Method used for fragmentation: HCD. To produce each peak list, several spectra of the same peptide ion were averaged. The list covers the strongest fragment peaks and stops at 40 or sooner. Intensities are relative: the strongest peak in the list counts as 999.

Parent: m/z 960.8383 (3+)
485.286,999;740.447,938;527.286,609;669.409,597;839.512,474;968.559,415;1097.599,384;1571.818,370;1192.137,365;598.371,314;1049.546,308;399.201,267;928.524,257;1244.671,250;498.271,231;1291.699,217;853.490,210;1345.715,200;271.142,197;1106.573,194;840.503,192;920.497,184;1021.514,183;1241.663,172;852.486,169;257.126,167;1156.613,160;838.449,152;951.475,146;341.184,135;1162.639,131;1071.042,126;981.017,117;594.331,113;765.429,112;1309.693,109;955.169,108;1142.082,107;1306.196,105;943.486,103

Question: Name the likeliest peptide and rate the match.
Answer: AAQQVATLHGGKFPETFEEVAALPGVGR
Estimated confidence: firm, 99%

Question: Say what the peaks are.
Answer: 257.126 int QQ; 271.142 b3; 399.201 b4; 485.286 y5; 498.271 b5; 598.371 y6; 669.409 y7; 740.447 y8; 765.429 b8-H2O; 839.512 y9; 840.503 y9 13C; 920.497 b9; 955.169 precursor-NH3+++; 968.559 y10; 981.017 y19++; 1021.514 b19++; 1049.546 y20++; 1071.042 b20++; 1097.599 y11; 1142.082 b22++; 1156.613 y22++; 1162.639 b12; 1192.137 y23++; 1241.663 y24++; 1244.671 y12; 1291.699 b13-H2O; 1345.715 y13; 1571.818 y15